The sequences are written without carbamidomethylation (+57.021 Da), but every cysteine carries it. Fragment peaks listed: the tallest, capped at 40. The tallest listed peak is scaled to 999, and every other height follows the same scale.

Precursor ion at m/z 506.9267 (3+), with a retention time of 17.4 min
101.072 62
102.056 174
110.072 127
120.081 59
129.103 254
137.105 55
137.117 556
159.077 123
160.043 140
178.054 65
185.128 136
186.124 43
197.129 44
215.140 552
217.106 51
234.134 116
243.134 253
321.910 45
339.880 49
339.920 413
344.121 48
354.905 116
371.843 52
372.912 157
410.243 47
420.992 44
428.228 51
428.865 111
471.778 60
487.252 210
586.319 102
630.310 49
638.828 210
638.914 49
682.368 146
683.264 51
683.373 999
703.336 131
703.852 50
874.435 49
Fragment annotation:
mz,ion
102.06,E immonium
185.13,y1
197.13,internal PV
215.14,a2
243.13,b2
344.12,internal NND
410.24,y7^2
487.25,y4
586.32,y5
630.31,y11-NH3^2
638.83,y11^2
683.26,b6-NH3
683.37,y6
703.34,y12^2
Peptide: LENNDNK[+8.0142]PVTNSR[+10.0083]
Estimated confidence: 0.99
Chemical formula: C48[13C]12H101N15[15N]6O24
Monoisotopic mass: 1517.7553 Da
Error: +2.0 ppm
Explained intensity: 50%
Bond coverage: 7 of 12
Neutral mass: 1517.758 Da

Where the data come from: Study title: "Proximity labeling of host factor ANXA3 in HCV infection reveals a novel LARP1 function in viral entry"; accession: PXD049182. Experimental condition: organism: Homo sapiens; hepatitis C virus; strain: Huh7.5; material: cell lysate streptavidin pull-down; extract: biotinylated proteins, streptavidin enrichment, in-gel trypsin digest. The proteins had been digested by trypsin. Tandem mass spectra were obtained on Q Exactive by means of HCD fragmentation.